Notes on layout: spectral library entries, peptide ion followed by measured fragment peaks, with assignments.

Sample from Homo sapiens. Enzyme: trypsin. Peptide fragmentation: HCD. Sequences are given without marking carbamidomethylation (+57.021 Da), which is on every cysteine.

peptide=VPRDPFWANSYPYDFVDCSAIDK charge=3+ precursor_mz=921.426
x=120.081 y=12 (immonium F)
x=129.103 y=13 (y1-H2O)
x=130.066 y=8
x=136.076 y=46 (immonium Y)
x=147.113 y=7 (y1)
x=159.092 y=32 (immonium W)
x=169.134 y=8 (a2)
x=175.119 y=5
x=202.083 y=7 (int(NS))
x=233.130 y=27 (int(YP-CO))
x=255.110 y=5
x=261.124 y=11 (int(YP))
x=262.141 y=13 (y2)
x=274.105 y=6
x=375.225 y=6 (y3)
x=376.151 y=27 (int(PYD))
x=414.272 y=15
x=446.261 y=5 (y4)
x=449.733 y=5 (b7^2)
x=468.257 y=10 (b4)
x=485.251 y=6 (b8^2)
x=492.738 y=5
x=495.224 y=6
x=523.219 y=12 (int(PYDF))
x=527.249 y=8
x=533.297 y=6 (y5)
x=542.274 y=9 (b9^2)
x=576.784 y=16 (b10-H2O^2)
x=585.789 y=12 (b10^2)
x=622.291 y=7 (int(PYDFV))
x=644.315 y=6
x=644.812 y=7
x=693.324 y=26 (y6)
x=712.379 y=22 (b6)
x=715.320 y=28 (y12^2)
x=737.314 y=7 (int(PYDFVD))
x=796.851 y=6 (y13^2)
x=799.390 y=9 (int(PRDPFW))
x=808.352 y=31 (y7)
x=857.476 y=6
x=870.421 y=8
x=877.488 y=6
x=898.459 y=23 (b7)
x=903.511 y=5
x=904.495 y=8
x=907.420 y=22 (y8)
x=941.502 y=8 (a8)
x=965.546 y=10
x=969.496 y=23 (b8)
x=984.483 y=5
x=1054.488 y=28 (y9)
x=1055.515 y=7
x=1071.583 y=7
x=1083.539 y=12 (b9)
x=1142.598 y=15
x=1152.562 y=24 (b10-H2O)
x=1169.516 y=38 (y10)
x=1170.568 y=26 (b10)
x=1283.527 y=7
x=1305.641 y=32 (a11)
x=1316.610 y=6 (b11-NH3)
x=1332.584 y=19 (y11)
x=1333.634 y=45 (b11)
x=1429.633 y=100 (y12)
Probability correct: 99%